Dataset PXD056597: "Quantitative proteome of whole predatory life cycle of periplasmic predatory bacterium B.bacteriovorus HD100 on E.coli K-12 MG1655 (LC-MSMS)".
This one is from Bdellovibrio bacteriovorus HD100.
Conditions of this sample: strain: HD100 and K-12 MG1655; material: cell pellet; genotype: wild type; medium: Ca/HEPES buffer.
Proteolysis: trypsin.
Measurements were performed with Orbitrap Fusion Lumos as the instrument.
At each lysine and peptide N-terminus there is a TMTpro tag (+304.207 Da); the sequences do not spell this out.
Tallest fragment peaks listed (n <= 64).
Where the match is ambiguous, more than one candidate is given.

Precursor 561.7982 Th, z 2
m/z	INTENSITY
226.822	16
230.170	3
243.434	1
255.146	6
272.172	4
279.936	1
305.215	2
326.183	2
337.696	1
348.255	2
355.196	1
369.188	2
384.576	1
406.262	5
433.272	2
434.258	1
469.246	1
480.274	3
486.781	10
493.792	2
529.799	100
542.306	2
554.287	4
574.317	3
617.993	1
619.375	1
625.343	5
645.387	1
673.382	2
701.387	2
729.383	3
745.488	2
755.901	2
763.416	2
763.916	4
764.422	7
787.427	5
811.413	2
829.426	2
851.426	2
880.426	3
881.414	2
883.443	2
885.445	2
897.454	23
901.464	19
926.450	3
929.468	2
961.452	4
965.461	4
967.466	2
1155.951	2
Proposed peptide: EM[Oxidation]GVNPR
Estimated probability: 90%
PTMs: oxidation on M2
Theoretical neutral mass: 1121.5824 Da
Backbone bonds with an ion: 3 of 6
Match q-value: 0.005
Source protein: Putative stress-induced protein OsmC (Bd0298, Q6MR03)
Protein positions: 79-85
Neutral mass: 1121.582 Da
Order not shown by the fragments: G3-N5, P6-R7
Fragment matches: 255.15 y2-NH3, 272.17 y2, 305.22 cleaved tag, 369.19 y3-NH3, 406.26 a1, 434.26 b1, 529.80 parent-CH4SO²⁺, 542.31 y5, 574.32 b3-CH4SO, 625.34 y6-CH4SO, 673.38 b4-CH4SO, 787.43 b5-CH4SO, 851.43 b5